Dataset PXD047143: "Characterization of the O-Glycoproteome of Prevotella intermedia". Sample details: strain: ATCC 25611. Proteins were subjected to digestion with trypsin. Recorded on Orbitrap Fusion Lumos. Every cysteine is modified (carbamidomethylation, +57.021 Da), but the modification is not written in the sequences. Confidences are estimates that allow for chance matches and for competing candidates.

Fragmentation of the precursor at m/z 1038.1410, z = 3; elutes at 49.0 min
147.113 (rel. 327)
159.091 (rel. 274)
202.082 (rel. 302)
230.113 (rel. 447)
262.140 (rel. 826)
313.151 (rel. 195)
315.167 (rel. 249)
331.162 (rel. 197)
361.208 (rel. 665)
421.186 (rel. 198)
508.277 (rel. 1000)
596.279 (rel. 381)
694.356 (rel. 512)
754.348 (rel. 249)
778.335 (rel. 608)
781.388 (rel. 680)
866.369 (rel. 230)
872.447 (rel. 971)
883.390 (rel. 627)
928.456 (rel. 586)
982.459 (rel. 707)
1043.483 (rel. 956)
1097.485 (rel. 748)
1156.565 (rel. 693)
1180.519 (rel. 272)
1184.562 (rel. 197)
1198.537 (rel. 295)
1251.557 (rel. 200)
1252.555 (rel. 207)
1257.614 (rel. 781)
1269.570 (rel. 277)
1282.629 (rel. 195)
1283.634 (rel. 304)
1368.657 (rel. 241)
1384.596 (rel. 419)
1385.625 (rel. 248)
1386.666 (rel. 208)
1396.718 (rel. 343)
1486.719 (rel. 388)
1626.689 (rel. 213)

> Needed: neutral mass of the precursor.
Neutral mass: 3111.401 Da; formula: (m/z − 1.00728) × 3.

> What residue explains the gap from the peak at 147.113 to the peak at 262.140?
The gap amounts to 115.027; the matching residue is aspartate (D) at residue mass 115.027.

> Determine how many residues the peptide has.
It has 29 residues.

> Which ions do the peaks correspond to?
y1 (147.113); y2 (262.140); y3 (361.208); y4 (508.277); y5 (694.356); y6 (781.388); y7 (928.456); y8 (1043.483); y9 (1156.565); y10 (1257.614); y12 (1486.719); b2 (202.082); b3 (315.167); b6 (596.279); b8 (754.348); b9 (883.390); b10 (982.459); b11 (1097.485); b12 (1198.537); b13 (1269.570); b14 (1384.596); b16++ (778.335); b17 (1626.689); y11-NH3 (1368.657); b9-NH3 (866.369); b12-H2O (1180.519); b13-H2O (1251.557); b13-NH3 (1252.555); int(TQ) (230.113); int(TQT-H2O) (313.151); int(TQT) (331.162); int(FSW) (421.186); immonium W (159.091)

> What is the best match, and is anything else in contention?
NSLSGHGTEVDTADNGATQTLDFSWFVDK, 0.99

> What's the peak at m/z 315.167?
Assignment for m/z 315.167: b3, i.e. the first 3 residues (NSL), charge 1+.

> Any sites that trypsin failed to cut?
None.

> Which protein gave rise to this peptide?
Lipoprotein (CUC04_01965, A0A2G9IEV3), residues 140 to 168; it is shared, with other genes numbering 10.

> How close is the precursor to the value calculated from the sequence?
That is an error of -1.5 ppm, since the calculated m/z is 1038.1425.